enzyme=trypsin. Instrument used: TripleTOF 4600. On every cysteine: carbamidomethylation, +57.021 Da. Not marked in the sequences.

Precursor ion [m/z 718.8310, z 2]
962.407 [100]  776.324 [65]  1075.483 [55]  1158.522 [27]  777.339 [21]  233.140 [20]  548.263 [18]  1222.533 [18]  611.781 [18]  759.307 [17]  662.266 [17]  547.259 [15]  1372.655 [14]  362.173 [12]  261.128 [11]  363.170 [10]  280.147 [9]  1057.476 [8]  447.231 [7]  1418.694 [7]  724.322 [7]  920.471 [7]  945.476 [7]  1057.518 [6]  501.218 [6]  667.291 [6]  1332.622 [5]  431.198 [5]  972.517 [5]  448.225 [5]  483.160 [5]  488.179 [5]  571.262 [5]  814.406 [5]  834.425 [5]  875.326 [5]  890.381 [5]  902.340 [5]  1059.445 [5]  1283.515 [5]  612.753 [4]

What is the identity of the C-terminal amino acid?
R = arginine.

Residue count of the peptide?
11 residues in total.

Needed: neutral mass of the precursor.
That works out to 1435.647 Da: (m/z − 1.00728) × 2.

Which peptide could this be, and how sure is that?
TLM(+15.99)IWNDEENR
Certainty: near certain
Other possibilities: nothing close

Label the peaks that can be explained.
| m/z | ion |
|---|---|
| 547.259 | y4 |
| 662.266 | y5 |
| 776.324 | y6 |
| 962.407 | y7 |
| 1075.483 | y8 |
| 1222.533 | y9 |
| 362.173 | b3 |
| 759.307 | y6-NH3 |
| 1057.476 | y8-H2O |
| 1158.522 | y9-CH4SO |
| 261.128 | internal LM(+15.99) |

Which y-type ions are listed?
y4, y5, y6, y7, y8 and y9.

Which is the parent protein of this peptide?
Small ribosomal subunit protein mS26 (mrps26.L, Q6NTU1), residues 103 to 113.

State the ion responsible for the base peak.
It is y7 at m/z 962.407: the last 7 residues (WNDEENR), charge 1+.

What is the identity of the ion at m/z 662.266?
The ion y5 gives the peak at m/z 662.266; it corresponds to the last 5 residues (DEENR), charge 1+.